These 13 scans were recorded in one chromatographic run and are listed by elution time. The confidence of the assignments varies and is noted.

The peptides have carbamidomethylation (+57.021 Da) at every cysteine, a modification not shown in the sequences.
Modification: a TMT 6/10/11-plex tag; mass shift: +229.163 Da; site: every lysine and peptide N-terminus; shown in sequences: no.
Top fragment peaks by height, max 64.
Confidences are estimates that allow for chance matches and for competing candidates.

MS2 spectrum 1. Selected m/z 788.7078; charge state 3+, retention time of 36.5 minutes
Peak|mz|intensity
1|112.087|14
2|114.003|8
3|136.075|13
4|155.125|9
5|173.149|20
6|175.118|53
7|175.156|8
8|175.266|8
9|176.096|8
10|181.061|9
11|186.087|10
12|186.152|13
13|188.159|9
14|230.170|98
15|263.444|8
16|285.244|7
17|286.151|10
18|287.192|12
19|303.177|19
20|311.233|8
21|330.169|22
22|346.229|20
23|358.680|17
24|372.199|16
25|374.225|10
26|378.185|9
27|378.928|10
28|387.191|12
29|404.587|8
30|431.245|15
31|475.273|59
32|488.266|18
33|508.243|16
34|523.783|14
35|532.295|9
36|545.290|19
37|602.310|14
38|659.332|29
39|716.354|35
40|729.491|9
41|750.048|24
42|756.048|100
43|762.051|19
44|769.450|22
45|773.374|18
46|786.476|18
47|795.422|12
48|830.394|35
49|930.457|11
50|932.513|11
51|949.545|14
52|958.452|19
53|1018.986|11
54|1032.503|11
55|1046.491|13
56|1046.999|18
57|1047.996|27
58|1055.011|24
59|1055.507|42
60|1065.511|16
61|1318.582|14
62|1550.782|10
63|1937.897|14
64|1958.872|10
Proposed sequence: GSGGGGGGGGQGSTNYGKS[+79.9663]QR
ID confidence: 0.99
Alternative assignments: none close
Fragment matches: 112.087 [R-NH3 immonium]; 136.075 [Y immonium]; 175.118 [y1]; 186.087 [int GQ]; 230.170 [intact tag]; 286.151 [y2-NH3]; 287.192 [b1]; 303.177 [y2]; 346.229 [a2]; 372.199 [y3-H3PO4]; 374.225 [b2]; 431.245 [b3]; 475.273 [y6-H3PO4++]; 488.266 [b4]; 532.295 [y7-H3PO4++]; 545.290 [b5]; 602.310 [b6]; 659.332 [b7]; 716.354 [b8]; 756.048 [prec-H3PO4+++]; 773.374 [b9]; 786.476 [y5-H3PO4]; 830.394 [b10]; 930.457 [a11]; 949.545 [y6-H3PO4]; 958.452 [b11]; 1550.782 [y13-H3PO4]

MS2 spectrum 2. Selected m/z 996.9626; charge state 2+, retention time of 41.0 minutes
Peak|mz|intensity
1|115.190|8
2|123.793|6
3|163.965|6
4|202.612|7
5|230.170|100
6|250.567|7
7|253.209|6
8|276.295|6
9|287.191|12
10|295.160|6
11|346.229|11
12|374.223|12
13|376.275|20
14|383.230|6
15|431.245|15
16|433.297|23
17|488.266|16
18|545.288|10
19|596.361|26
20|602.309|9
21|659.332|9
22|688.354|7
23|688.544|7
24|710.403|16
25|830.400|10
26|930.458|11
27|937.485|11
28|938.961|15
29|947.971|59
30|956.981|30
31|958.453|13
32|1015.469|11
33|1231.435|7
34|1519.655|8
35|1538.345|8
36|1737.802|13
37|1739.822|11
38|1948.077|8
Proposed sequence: GSGGGGGGGGQGST[+79.9663]NYGK
ID confidence: 0.50
Alternative assignments: GSGGGGGGGGQGS[+79.9663]TNYGK (prob. 0.50)
Fragment matches, taking the likeliest candidate: 230.170 [intact tag]; 287.191 [b1]; 346.229 [a2]; 374.223 [b2]; 376.275 [y1]; 431.245 [b3]; 433.297 [y2]; 488.266 [b4]; 545.288 [b5]; 596.361 [y3]; 602.309 [b6]; 659.332 [b7]; 710.403 [y4]; 830.400 [b10]; 930.458 [a11]; 937.485 [y7-H3PO4]; 947.971 [prec-H3PO4++]; 958.453 [b11]; 1015.469 [b12]

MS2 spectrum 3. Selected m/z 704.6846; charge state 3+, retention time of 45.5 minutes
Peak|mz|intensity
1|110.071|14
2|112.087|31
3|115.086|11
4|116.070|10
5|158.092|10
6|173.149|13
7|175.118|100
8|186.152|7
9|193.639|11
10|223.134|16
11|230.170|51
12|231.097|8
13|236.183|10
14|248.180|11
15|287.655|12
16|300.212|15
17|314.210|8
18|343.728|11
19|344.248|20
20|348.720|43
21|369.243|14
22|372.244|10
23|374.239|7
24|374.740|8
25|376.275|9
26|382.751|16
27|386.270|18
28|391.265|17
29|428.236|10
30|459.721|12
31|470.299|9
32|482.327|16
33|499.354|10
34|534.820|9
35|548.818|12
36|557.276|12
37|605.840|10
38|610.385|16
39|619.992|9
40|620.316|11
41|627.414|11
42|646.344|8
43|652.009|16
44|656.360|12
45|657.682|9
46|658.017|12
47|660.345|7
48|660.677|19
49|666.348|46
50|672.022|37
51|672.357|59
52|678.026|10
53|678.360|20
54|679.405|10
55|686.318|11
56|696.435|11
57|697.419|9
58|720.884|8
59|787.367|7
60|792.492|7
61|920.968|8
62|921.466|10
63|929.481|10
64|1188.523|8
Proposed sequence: RLQS[+79.9663]IGTENTEENRR
ID confidence: 0.95
Alternative assignments: none close
Fragment matches: 112.087 [R-NH3 immonium]; 158.092 [y1-NH3]; 175.118 [y1]; 193.639 [b1++]; 223.134 [y3++]; 230.170 [intact tag]; 231.097 [int TE]; 287.655 [y4++]; 314.210 [b3++]; 348.720 [b4-H3PO4++]; 386.270 [b1]; 428.236 [y3-NH3]; 459.721 [y7++]; 482.327 [b2-NH3]; 499.354 [b2]; 548.818 [b8-H3PO4++]; 557.276 [y4-NH3]; 605.840 [b9-H3PO4++]; 610.385 [b3-NH3]; 627.414 [b3]; 656.360 [b10-H3PO4++]; 672.022 [prec-H3PO4+++]; 672.357 [prec-H3PO4+++ isotope]; 686.318 [y5-NH3]; 696.435 [b4-H3PO4]; 720.884 [b11-H3PO4++]; 787.367 [y6-NH3]; 1188.523 [y10-NH3]

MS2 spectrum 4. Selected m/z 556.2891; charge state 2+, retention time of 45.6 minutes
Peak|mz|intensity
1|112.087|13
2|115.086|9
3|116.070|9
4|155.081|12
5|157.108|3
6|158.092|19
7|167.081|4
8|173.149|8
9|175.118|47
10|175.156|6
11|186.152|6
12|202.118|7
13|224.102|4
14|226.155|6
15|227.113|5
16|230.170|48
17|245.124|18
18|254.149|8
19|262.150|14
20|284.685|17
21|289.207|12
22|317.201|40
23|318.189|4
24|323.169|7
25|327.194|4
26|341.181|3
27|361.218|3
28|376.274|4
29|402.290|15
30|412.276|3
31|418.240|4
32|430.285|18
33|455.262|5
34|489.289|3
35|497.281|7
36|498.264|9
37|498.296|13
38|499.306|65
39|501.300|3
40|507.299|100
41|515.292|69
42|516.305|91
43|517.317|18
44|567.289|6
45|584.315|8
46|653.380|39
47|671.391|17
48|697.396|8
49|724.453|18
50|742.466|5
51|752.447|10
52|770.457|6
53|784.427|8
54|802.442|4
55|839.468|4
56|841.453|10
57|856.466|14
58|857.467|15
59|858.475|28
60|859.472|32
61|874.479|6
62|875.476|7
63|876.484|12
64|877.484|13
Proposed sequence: SLS[+79.9663]PGVSR
ID confidence: 0.99
Alternative assignments: none close
Fragment matches: 112.087 [R-NH3 immonium]; 155.081 [int PG]; 157.108 [y1-H2O]; 158.092 [y1-NH3]; 175.118 [y1]; 230.170 [intact tag]; 245.124 [y2-NH3]; 254.149 [int PGV]; 262.150 [y2]; 289.207 [a1]; 317.201 [b1]; 341.181 [int PGVS]; 361.218 [y3]; 402.290 [a2]; 412.276 [b2-H2O]; 418.240 [y4]; 430.285 [b2]; 497.281 [y5-H2O]; 498.264 [y5-NH3]; 499.306 [b3-H3PO4]; 507.299 [prec-H3PO4++]; 515.292 [y5]; 584.315 [y6-H3PO4]; 653.380 [b5-H3PO4]; 697.396 [y7-H3PO4]; 752.447 [b6-H3PO4]

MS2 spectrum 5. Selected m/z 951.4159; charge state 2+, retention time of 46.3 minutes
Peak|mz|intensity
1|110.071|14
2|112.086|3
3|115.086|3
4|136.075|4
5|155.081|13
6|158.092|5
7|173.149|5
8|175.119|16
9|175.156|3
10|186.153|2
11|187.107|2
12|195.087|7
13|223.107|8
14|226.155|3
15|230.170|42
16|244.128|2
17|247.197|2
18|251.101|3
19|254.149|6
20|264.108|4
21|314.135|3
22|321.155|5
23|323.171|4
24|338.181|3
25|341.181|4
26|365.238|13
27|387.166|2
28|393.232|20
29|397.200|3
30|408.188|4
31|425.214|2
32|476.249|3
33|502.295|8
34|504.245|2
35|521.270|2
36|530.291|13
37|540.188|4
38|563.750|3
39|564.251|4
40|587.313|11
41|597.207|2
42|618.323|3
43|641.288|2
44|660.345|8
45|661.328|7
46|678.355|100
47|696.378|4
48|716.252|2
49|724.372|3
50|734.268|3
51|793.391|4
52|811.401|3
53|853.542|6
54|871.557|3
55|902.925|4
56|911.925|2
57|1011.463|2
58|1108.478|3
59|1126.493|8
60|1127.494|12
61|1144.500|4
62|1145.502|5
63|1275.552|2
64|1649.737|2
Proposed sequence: YHGHSMS[+79.9663]DPGVSYR
ID confidence: 0.95
Alternative assignments: YHGHS[+79.9663]MSDPGVSYR (prob. 0.05)
Fragment matches, taking the likeliest candidate: 110.071 [H immonium]; 112.086 [R-NH3 immonium]; 136.075 [Y immonium]; 155.081 [int PG]; 158.092 [y1-NH3]; 175.119 [y1]; 187.107 [int VS]; 195.087 [int HG]; 223.107 [int SY-CO]; 230.170 [intact tag]; 244.128 [int GVS]; 251.101 [int SY]; 254.149 [int PGV]; 321.155 [y2-NH3]; 338.181 [y2]; 341.181 [int PGVS]; 365.238 [a1]; 393.232 [b1]; 408.188 [y3-NH3]; 425.214 [y3]; 502.295 [a2]; 504.245 [int PGVSY]; 530.291 [b2]; 563.750 [b8-H3PO4++]; 587.313 [b3]; 660.345 [y6-H2O]; 661.328 [y6-NH3]; 678.355 [y6]; 696.378 [a4]; 724.372 [b4]; 811.401 [b5]; 1011.463 [b7-H3PO4]; 1126.493 [b8-H3PO4]

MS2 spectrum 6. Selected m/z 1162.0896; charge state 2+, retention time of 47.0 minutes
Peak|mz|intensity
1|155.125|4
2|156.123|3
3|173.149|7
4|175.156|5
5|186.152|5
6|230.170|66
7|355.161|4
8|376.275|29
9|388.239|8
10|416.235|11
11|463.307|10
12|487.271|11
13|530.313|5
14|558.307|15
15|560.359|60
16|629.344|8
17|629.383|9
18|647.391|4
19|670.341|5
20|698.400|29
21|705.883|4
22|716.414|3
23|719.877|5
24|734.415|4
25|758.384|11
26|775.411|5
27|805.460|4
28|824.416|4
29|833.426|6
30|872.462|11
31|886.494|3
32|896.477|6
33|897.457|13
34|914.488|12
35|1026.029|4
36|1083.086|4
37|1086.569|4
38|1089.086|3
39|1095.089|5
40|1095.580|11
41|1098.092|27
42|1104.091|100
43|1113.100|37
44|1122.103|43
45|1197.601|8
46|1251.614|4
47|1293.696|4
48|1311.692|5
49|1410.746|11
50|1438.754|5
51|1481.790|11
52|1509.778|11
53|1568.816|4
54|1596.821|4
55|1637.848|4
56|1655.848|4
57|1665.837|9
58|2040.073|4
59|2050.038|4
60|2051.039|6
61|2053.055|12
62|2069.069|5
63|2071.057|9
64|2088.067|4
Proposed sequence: GEAAAERPGEAAVASS[+79.9663]PSK
ID confidence: 0.90
Alternative assignments: GEAAAERPGEAAVAS[+79.9663]SPSK (prob. 0.10)
Fragment matches, taking the likeliest candidate: 230.170 [intact tag]; 355.161 [int PGEA]; 376.275 [y1]; 388.239 [a2]; 416.235 [b2]; 463.307 [y2]; 487.271 [b3]; 530.313 [a4]; 558.307 [b4]; 560.359 [y3]; 629.344 [b5]; 629.383 [y4-H3PO4]; 670.341 [b12++]; 716.414 [y5-H3PO4]; 719.877 [b13++]; 734.415 [y13-H3PO4++]; 758.384 [b6]; 833.426 [b16-H3PO4++]; 886.494 [a7]; 896.477 [b7-H2O]; 897.457 [b7-NH3]; 914.488 [b7]; 1113.100 [prec-H3PO4++]; 1197.601 [b10]; 1251.614 [b11-NH3]; 1311.692 [y12-H3PO4]; 1410.746 [a13]; 1438.754 [b13]; 1481.790 [a14]; 1509.778 [b14]; 1568.816 [a15]; 1596.821 [b15]; 1665.837 [b16-H3PO4]

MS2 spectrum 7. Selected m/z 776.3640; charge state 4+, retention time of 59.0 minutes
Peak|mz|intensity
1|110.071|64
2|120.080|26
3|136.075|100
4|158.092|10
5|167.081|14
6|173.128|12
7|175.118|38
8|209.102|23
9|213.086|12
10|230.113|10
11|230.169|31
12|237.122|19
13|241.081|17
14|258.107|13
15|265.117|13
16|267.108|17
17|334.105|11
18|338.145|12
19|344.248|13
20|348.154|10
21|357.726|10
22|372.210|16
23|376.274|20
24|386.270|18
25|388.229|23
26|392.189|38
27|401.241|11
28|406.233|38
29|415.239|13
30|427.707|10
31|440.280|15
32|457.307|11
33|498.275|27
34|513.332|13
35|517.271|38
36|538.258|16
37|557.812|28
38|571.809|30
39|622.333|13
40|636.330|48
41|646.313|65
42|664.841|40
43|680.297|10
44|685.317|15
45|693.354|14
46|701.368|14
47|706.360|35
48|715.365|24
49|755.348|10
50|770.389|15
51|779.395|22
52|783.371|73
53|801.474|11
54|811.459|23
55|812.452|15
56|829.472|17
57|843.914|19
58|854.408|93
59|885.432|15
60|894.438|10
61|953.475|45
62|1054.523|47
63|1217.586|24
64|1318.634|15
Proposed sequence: RAPSTSPS[+79.9663]FEGTQETYTVAHEENVR
ID confidence: 0.70
Alternative assignments: RAPSTS[+79.9663]PSFEGTQETYTVAHEENVR (prob. 0.20); RAPS[+79.9663]TSPSFEGTQETYTVAHEENVR (prob. 0.05); RAPST[+79.9663]SPSFEGTQETYTVAHEENVR (prob. 0.05)
Fragment matches, taking the likeliest candidate: 110.071 [H immonium]; 120.080 [F immonium]; 136.075 [Y immonium]; 158.092 [y1-NH3]; 175.118 [y1]; 209.102 [int AH]; 230.113 [int TQ]; 230.169 [intact tag]; 237.122 [int TY-CO]; 258.107 [int QE]; 265.117 [int TY]; 267.108 [int HE]; 338.145 [int AHE]; 386.270 [b1]; 388.229 [y3]; 392.189 [y6++]; 406.233 [b6-H2O++]; 415.239 [b6++]; 427.707 [y7++]; 440.280 [b2-NH3]; 457.307 [b2]; 498.275 [b8-H3PO4++]; 517.271 [y4]; 538.258 [b8-H2O++]; 571.809 [b9-H3PO4++]; 636.330 [b10-H3PO4++]; 646.313 [y5]; 664.841 [b11-H3PO4++]; 685.317 [b10++]; 715.365 [b12-H3PO4++]; 755.348 [b12-H2O++]; 779.395 [b13-H3PO4++]; 783.371 [y6]; 801.474 [a6]; 811.459 [b6-H2O]; 829.472 [b6]; 843.914 [b14-H3PO4++]; 854.408 [y7]; 894.438 [b15-H3PO4++]; 953.475 [y8]; 1054.523 [y9]; 1217.586 [y10]; 1318.634 [y11]

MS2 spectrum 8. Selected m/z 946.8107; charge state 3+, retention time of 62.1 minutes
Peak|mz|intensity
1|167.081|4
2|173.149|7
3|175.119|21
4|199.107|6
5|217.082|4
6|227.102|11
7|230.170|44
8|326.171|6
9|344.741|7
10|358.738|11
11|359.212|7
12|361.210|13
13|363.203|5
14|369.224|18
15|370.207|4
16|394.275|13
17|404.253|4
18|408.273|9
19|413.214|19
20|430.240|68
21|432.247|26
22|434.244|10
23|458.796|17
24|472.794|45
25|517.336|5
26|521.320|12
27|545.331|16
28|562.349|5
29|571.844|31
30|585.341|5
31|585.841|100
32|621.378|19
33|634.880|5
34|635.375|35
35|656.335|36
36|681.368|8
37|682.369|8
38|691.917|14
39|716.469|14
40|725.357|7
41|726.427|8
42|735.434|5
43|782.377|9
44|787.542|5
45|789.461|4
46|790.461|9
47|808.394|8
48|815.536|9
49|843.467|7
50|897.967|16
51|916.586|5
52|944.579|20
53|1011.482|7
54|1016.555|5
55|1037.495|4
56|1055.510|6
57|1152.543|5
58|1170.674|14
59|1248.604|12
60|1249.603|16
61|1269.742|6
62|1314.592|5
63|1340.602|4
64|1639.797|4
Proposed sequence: EKVEPEVLSTDTQTS[+79.9663]PEPGTR
ID confidence: 0.95
Alternative assignments: none close
Fragment matches: 175.119 [y1]; 199.107 [int EP-CO]; 217.082 [int TD]; 227.102 [int EP]; 230.170 [intact tag]; 326.171 [int VEP]; 358.738 [b2++]; 359.212 [b1]; 408.273 [b3++]; 413.214 [y4-NH3]; 430.240 [y4]; 472.794 [b4++]; 521.320 [b5++]; 585.841 [b6++]; 635.375 [b7++]; 656.335 [y6]; 691.917 [b8++]; 716.469 [b2]; 725.357 [y7-H3PO4]; 726.427 [b9-H2O++]; 735.434 [b9++]; 787.542 [a3]; 815.536 [b3]; 843.467 [b11++]; 916.586 [a4]; 944.579 [b4]; 1055.510 [y10-H3PO4]; 1170.674 [b6]; 1269.742 [b7]

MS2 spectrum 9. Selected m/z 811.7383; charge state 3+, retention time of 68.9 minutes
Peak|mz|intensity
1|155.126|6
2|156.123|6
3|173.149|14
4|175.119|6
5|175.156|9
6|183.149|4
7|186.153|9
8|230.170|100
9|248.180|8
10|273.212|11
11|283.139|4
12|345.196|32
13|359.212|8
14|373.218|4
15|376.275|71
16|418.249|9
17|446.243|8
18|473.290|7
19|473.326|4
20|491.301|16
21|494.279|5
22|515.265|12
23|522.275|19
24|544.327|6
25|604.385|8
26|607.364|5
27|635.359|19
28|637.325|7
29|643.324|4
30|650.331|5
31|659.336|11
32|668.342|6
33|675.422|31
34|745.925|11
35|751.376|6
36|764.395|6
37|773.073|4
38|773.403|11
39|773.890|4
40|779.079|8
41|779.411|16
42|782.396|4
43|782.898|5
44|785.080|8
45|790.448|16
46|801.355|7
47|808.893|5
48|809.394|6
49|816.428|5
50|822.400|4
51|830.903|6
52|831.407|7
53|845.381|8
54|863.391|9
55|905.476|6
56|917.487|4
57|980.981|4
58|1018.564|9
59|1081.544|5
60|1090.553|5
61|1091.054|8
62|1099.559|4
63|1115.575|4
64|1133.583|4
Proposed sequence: DTS[+79.9663]QSDKDLDDALDK
ID confidence: 0.75
Alternative assignments: DTSQS[+79.9663]DKDLDDALDK (prob. 0.20)
Fragment matches, taking the likeliest candidate: 230.170 [intact tag]; 345.196 [b1]; 376.275 [y1]; 418.249 [a2]; 446.243 [b2]; 473.290 [y2-H2O]; 491.301 [y2]; 515.265 [b3-H3PO4]; 604.385 [y3]; 643.324 [b4-H3PO4]; 659.336 [b8-H3PO4++]; 675.422 [y4]; 745.925 [y9++]; 779.079 [prec-H3PO4+++]; 779.411 [prec-H3PO4+++ isotope]; 790.448 [y5]; 830.903 [b11-H3PO4++]; 831.407 [b11-H3PO4++ isotope]; 845.381 [b6-H3PO4]; 905.476 [y6]; 1018.564 [y7]; 1115.575 [y8-H2O]; 1133.583 [y8]

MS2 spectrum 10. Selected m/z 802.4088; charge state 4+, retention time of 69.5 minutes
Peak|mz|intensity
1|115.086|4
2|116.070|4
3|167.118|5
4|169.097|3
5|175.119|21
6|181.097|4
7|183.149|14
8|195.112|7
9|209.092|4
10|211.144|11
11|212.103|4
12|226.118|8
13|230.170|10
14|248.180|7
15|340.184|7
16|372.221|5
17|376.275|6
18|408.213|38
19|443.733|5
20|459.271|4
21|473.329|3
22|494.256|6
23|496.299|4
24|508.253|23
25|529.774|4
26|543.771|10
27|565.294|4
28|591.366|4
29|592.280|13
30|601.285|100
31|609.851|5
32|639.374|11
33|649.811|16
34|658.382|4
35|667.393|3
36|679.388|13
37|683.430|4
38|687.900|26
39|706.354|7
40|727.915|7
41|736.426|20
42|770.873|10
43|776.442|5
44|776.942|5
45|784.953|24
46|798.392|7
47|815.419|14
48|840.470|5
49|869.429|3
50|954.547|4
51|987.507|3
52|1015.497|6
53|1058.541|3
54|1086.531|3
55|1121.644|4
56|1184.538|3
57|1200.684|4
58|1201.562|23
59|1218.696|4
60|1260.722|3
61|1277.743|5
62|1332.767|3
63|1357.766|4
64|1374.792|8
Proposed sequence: REGAGDAEADPLEPPPPQQQLGLS[+79.9663]LRR
ID confidence: 0.99
Alternative assignments: none close
Fragment matches: 167.118 [int PP-CO]; 175.119 [y1]; 183.149 [int PL-CO]; 195.112 [int PP]; 211.144 [int PL]; 226.118 [int PQ]; 230.170 [intact tag]; 340.184 [int PLE]; 408.213 [b6++]; 443.733 [b7++]; 508.253 [b8++]; 543.771 [b9++]; 592.280 [b10-H2O++]; 601.285 [b10++]; 639.374 [y11-H3PO4++]; 649.811 [b11++]; 683.430 [y6-H3PO4]; 687.900 [y12-H3PO4++]; 706.354 [b12++]; 736.426 [y13-H3PO4++]; 770.873 [b13++]; 784.953 [y14-H3PO4++]; 798.392 [b6-NH3]; 815.419 [b6]; 869.429 [b7-NH3]; 954.547 [y17-H3PO4++]; 987.507 [a8]; 1015.497 [b8]; 1058.541 [a9]; 1086.531 [b9]; 1184.538 [b10-NH3]; 1201.562 [b10]; 1277.743 [y11-H3PO4]; 1374.792 [y12-H3PO4]

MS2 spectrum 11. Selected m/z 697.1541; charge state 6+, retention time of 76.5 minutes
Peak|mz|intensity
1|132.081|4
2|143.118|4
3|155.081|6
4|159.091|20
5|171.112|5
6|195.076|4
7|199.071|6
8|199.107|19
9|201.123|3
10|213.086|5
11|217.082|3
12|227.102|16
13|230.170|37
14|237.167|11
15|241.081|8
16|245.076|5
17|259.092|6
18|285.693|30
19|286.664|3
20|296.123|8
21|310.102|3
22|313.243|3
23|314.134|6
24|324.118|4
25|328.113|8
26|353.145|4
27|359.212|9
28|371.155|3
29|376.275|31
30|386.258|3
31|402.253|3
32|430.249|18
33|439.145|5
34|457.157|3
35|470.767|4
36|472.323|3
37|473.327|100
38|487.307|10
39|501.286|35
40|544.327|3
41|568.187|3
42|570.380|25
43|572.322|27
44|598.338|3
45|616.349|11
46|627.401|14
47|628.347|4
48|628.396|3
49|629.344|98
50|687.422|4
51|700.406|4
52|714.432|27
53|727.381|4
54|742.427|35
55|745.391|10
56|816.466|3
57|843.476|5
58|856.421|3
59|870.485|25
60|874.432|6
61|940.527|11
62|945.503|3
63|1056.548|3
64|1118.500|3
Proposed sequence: EAAAGIQWS[+79.9663]EEETEDEEEEKEVT[+79.9663]PESGPPK
ID confidence: 0.55
Alternative assignments: EAAAGIQWSEEET[+79.9663]EDEEEEKEVT[+79.9663]PESGPPK (prob. 0.30); EAAAGIQWS[+79.9663]EEET[+79.9663]EDEEEEKEVTPESGPPK (prob. 0.10)
Fragment matches, taking the likeliest candidate: 143.118 [int GI-CO]; 155.081 [int GP]; 159.091 [W immonium]; 171.112 [int GI]; 199.071 [int ES-H2O]; 199.107 [int PE-CO]; 217.082 [int ES]; 227.102 [int PE]; 230.170 [intact tag]; 237.167 [y2++]; 241.081 [int EE-H2O]; 245.076 [int ED]; 259.092 [int EE]; 285.693 [y3++]; 296.123 [int PES-H2O]; 314.134 [int PES]; 359.212 [b1]; 371.155 [int PESG]; 376.275 [y1]; 402.253 [a2]; 430.249 [b2]; 470.767 [y7++]; 473.327 [y2]; 487.307 [int EK]; 501.286 [b3]; 544.327 [a4]; 570.380 [y3]; 572.322 [b4]; 598.338 [int EEK-H2O]; 616.349 [int EEK]; 627.401 [y4]; 629.344 [b5]; 714.432 [y5]; 742.427 [b6]; 745.391 [int EEEK]; 843.476 [y6]; 870.485 [b7]; 940.527 [y7]

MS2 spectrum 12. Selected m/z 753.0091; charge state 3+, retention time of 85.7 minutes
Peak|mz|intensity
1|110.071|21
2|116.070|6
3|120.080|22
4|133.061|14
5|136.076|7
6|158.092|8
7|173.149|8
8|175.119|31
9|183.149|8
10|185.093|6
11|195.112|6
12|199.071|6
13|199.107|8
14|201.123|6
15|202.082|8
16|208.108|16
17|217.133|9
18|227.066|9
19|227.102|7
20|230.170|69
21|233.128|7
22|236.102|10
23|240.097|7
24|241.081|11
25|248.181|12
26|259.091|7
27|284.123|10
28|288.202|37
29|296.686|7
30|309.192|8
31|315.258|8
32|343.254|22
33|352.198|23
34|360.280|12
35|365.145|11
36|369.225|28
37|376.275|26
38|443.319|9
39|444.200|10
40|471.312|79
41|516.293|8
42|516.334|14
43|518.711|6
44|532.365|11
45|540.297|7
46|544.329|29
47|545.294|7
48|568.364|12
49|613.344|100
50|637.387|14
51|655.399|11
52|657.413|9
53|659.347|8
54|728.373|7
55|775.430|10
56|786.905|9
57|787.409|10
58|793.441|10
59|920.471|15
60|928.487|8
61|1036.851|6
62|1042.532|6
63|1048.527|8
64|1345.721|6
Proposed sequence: LQPSS[+79.9663]S[+79.9663]PENSLDPFPPR
ID confidence: 0.90
Alternative assignments: LQPS[+79.9663]SS[+79.9663]PENSLDPFPPR (prob. 0.05)
Fragment matches, taking the likeliest candidate: 120.080 [F immonium]; 158.092 [y1-NH3]; 175.119 [y1]; 185.093 [int PS]; 195.112 [int PP]; 199.107 [int PE-CO]; 201.123 [int SL]; 202.082 [int NS]; 227.102 [int PE]; 230.170 [intact tag]; 315.258 [a1]; 343.254 [b1]; 352.198 [y3-NH3]; 369.225 [y3]; 443.319 [a2]; 471.312 [b2]; 516.293 [y4]; 568.364 [b3]; 613.344 [y5]; 637.387 [b4-H2O]; 655.399 [b4]; 728.373 [y6]; 928.487 [y8]; 1042.532 [y9]

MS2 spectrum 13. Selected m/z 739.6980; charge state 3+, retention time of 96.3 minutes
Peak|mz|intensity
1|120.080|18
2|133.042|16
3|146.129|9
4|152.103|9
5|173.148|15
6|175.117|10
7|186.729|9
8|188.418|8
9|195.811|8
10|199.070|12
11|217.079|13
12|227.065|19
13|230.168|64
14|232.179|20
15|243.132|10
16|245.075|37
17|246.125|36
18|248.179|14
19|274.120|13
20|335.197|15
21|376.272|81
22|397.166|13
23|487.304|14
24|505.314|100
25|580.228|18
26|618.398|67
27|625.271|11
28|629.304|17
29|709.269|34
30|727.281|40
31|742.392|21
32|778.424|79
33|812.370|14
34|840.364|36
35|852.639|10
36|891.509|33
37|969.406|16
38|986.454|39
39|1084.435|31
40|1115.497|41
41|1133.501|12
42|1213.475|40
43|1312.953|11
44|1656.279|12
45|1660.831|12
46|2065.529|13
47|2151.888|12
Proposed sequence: S[+79.9663]NSELEDEILCLEK
ID confidence: 0.98
Alternative assignments: none close
Fragment matches: 133.042 [C(cam) immonium]; 199.070 [int SE-H2O]; 217.079 [int SE]; 227.065 [int ED-H2O]; 230.168 [intact tag]; 243.132 [int EL]; 245.075 [int ED]; 246.125 [int LC-CO]; 274.120 [int LC]; 376.272 [y1]; 397.166 [b1]; 487.304 [y2-H2O]; 505.314 [y2]; 580.228 [b3-H2O]; 618.398 [y3]; 629.304 [b4-H3PO4]; 709.269 [b4-H2O]; 727.281 [b4]; 742.392 [b5-H3PO4]; 778.424 [y4]; 812.370 [a5]; 840.364 [b5]; 891.509 [y5]; 969.406 [b6]; 986.454 [b7-H3PO4]; 1084.435 [b7]; 1115.497 [b8-H3PO4]; 1213.475 [b8]

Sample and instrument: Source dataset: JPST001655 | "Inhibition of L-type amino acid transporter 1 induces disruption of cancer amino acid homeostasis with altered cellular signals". The sample was prepared from Homo sapiens. Recorded for this sample: material: biliary tract cancer cells; strain: KKU-100; time: 15 min; extract: Fe(III)-IMAC phosphopeptide enrichment. The proteins had been digested by trypsin. Source instrument: Q Exactive.